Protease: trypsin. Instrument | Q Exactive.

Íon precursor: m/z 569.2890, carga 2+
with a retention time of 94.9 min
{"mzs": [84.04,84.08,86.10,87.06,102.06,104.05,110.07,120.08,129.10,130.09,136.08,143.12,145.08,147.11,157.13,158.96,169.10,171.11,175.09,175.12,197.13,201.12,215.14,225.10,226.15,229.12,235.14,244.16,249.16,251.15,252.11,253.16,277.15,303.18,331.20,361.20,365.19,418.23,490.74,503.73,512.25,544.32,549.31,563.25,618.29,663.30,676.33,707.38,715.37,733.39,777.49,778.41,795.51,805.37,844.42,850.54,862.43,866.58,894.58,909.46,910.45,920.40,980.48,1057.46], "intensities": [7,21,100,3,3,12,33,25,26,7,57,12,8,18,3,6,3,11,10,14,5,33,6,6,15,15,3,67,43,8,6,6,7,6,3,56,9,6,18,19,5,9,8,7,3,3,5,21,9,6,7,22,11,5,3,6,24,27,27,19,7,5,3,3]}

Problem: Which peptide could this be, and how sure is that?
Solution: DIMAYNAALR
Probability correct: 99%
Other possibilities: none

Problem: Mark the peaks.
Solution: 86.10 (imm. L/I); 87.06 (imm. N); 104.05 (imm. M); 136.08 (imm. Y); 175.12 (y1+); 201.12 (a2+); 229.12 (b2+); 544.32 (y5+); 707.38 (y6+); 778.41 (y7+); 909.46 (y8+)

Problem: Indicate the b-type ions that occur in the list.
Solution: b2.

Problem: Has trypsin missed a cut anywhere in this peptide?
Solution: The peptide contains none.

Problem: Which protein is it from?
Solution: Glycerol-3-phosphate O-acyltransferase 1 (SCT1, P32784), residues 404 to 413.